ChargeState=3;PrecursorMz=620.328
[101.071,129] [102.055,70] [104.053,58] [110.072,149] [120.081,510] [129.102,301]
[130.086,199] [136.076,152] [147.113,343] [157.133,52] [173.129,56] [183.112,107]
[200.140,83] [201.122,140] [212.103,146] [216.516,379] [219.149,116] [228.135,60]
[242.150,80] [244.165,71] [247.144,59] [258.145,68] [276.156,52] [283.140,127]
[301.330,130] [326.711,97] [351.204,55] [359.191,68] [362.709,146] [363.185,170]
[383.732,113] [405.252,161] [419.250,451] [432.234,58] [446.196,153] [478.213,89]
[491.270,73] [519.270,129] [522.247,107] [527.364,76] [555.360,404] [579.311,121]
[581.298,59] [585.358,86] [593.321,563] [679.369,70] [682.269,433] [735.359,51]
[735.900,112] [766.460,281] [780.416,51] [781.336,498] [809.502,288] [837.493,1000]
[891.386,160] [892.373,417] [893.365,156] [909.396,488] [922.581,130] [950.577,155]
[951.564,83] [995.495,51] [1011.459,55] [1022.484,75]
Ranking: {"TARLIPNAIQVCTDSEK": "99%"}
Share of listed intensity explained: 63%; Bond coverage: 11 of 16; Protein's organism: Mus musculus; Measured neutral mass: 1857.962 Da; Order not fixed by the main ion series: T1-I5, C12-T13
Peak labels: 147.11 (y(1) +K), 276.16 (y(2) +E), 363.19 (y(3) +S), 478.21 (y(4) +D), 682.27 (y(6) +CT), 781.34 (y(7) +V), 909.40 (y(8) +Q), 1022.48 (y(9) +I), 555.36 (b(5)), 326.71 (b(6)^2 +P), 766.46 (b(7) +N), 383.73 (b(7)^2), 837.49 (b(8) +A), 419.25 (b(8)^2), 950.58 (b(9) +I), 129.10 (y(1)-H2O), 130.09 (y(1)-NH3), 258.15 (y(2)-H2O), 891.39 (y(8)-H2O), 892.37 (y(8)-NH3), 446.20 (y(8)-H2O^2), 527.36 (a(5)), 809.50 (a(8)), 922.58 (a(9)), 200.14 (internal QV-CO), 212.10 (internal PN), 228.14 (internal QV), 242.15 (internal IQ), 283.14 (internal PNA), 101.07 (Q immonium), 102.06 (E immonium)

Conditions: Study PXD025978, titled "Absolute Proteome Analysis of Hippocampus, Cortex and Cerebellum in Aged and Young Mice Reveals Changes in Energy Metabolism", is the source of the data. Sample origin: Mus musculus. Proteins were cut into peptides with trypsin. The mass spectrometer used was Q Exactive HF, with HCD as the fragmentation method.